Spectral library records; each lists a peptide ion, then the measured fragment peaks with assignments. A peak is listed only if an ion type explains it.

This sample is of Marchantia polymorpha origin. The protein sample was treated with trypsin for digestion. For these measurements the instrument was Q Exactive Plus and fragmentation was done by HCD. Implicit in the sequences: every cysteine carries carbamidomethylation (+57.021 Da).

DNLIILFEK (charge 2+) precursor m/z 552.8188
1) 102.055 [4] immonium E
2) 120.081 [67] immonium F
3) 129.102 [23] y1-H2O
4) 130.086 [9] y1-NH3
5) 147.113 [23] y1
6) 199.180 [18] internal LI-CO
7) 202.082 [12] a2
8) 212.066 [14] b2-H2O
9) 213.049 [15] b2-NH3
10) 227.174 [23] internal LI
11) 230.077 [100] b2
12) 233.164 [5] internal LF-CO
13) 258.144 [12] y2-H2O
14) 261.160 [8] internal LF
15) 276.155 [14] y2
16) 315.164 [9] a3
17) 340.259 [11] internal LII
18) 343.160 [30] b3
19) 374.242 [6] internal ILF
20) 423.222 [34] y3
21) 456.243 [6] b4
22) 536.307 [25] y4
23) 649.390 [65] y5
24) 762.476 [40] y6
25) 875.560 [20] y7
Estimated probability: 99%

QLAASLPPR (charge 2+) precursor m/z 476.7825
1) 101.071 [16] a1
2) 175.119 [44] y1
3) 214.154 [38] a2
4) 224.139 [16] b2-H2O
5) 225.123 [12] b2-NH3
6) 242.149 [41] b2
7) 296.159 [24] b3-NH3
8) 313.186 [8] b3
9) 352.196 [14] y3-NH3
10) 369.223 [58] y3
11) 467.778 [57] precursor-H2O^2+
12) 482.310 [16] y4
13) 569.338 [45] y5
14) 640.375 [37] y6
15) 711.413 [100] y7
Estimated probability: 99%

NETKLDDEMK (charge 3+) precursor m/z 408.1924
1) 102.055 [22] immonium E
2) 104.053 [18] immonium M
3) 129.102 [100] y1-H2O
4) 130.086 [26] y1-NH3
5) 147.113 [42] y1
6) 212.139 [7] internal TK-H2O
7) 216.098 [19] a2
8) 226.083 [6] b2-H2O
9) 230.150 [12] internal TK
10) 231.062 [4] internal DD
11) 244.092 [6] b2
12) 245.076 [5] internal DE
13) 260.143 [7] y2-H2O
14) 278.153 [45] y2
15) 319.129 [4] y5^2+
16) 360.103 [6] internal DDE
17) 389.185 [24] y3-H2O
18) 431.204 [10] y7-NH3^2+
19) 439.717 [21] y7^2+
20) 473.231 [4] b4
21) 490.242 [25] y8^2+
22) 522.223 [32] y4
23) 545.755 [15] y9-H2O^2+
24) 637.248 [29] y5
25) 750.333 [45] y6
26) 878.432 [4] y7
Estimated probability: 99%